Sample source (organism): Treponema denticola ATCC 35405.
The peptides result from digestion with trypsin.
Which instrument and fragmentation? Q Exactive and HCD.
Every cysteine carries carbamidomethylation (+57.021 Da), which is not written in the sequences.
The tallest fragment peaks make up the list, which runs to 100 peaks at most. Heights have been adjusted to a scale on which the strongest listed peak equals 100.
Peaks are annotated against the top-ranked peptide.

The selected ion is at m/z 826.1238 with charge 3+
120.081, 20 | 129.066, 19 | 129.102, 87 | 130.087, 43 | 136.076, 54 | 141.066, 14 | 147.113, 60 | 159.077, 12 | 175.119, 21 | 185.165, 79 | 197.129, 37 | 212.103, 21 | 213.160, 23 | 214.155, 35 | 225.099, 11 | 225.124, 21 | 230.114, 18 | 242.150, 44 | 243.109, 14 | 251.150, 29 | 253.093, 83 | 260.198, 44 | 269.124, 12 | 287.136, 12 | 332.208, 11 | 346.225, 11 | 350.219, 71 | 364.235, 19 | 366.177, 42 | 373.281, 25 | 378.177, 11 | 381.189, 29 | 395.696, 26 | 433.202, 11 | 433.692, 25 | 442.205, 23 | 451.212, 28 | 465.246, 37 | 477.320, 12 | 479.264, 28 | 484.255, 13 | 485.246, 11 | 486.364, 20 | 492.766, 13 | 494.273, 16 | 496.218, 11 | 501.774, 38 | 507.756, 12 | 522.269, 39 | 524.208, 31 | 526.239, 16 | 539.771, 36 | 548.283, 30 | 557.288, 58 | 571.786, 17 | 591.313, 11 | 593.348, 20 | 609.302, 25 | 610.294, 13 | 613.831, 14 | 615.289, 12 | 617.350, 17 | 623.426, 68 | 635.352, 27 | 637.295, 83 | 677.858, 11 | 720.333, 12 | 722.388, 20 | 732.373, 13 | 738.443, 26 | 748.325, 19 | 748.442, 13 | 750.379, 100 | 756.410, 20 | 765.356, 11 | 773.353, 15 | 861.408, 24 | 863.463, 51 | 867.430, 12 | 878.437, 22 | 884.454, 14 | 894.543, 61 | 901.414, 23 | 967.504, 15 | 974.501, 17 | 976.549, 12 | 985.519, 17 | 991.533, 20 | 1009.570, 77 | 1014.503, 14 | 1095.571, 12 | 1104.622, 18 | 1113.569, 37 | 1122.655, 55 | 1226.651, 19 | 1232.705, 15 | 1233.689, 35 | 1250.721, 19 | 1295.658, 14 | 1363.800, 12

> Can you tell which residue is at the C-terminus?
K, lysine.

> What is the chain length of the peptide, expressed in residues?
Length: 22 residues.

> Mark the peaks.
147.113 y1+ +K | 260.198 y2+ +L | 373.281 y3+ +I | 486.364 y4+ +L | 623.426 y5+ +H | 894.543 y8+ +GVD | 1009.570 y9+ +D | 1122.655 y10+ +I | 1250.721 y11+ +Q | 1363.800 y12+ +I | 213.160 b2+ +VI | 350.219 b3+ +H | 465.246 b4+ +D | 593.348 b5+ +K | 756.410 b6+ +Y | 884.454 b8+ +AG | 985.519 b9+ +T | 1113.569 b10+ +Q | 557.288 b10++ | 1226.651 b11+ +I | 613.831 b11++ | 677.858 b12++ +Q | 129.102 y1-H2O+ | 130.087 y1-NH3+ | 1232.705 y11-H2O+ | 1233.689 y11-NH3+ | 617.350 y11-NH3++ | 332.208 b3-H2O+ | 867.430 b8-NH3+ | 967.504 b9-H2O+ | 484.255 b9-H2O++ | 1095.571 b10-H2O+ | 548.283 b10-H2O++ | 185.165 a2+ | 129.066 int AG | 141.066 int GT-H2O | 159.077 int GT | 212.103 int TQ-H2O | 214.155 int QI-CO | 225.099 int HD-CO | 230.114 int TQ | 242.150 int QI | 251.150 int IH | 253.093 int HD | 269.124 int GTQ-H2O | 287.136 int GTQ | 364.235 int HLI | 366.177 int IHD | 381.189 int HDK | 477.320 int HLIL | 479.264 int DHLI | 494.273 int IHDK | 136.076 Imm-Y

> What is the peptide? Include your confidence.
1. VIHDKYAGTQIQIDGVDHLILK: confident

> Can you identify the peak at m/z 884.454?
The ion at m/z 884.454 is b8+, corresponding to the first 8 residues (VIHDKYAG), charge 1+.

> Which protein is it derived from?
Co-chaperonin GroES (groES, Q73P65), residues 58 to 79.

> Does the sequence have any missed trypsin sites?
The number of missed sites is 1: after K5.

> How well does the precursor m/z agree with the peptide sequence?
The computed m/z is 826.1235; the error is therefore +0.4 ppm.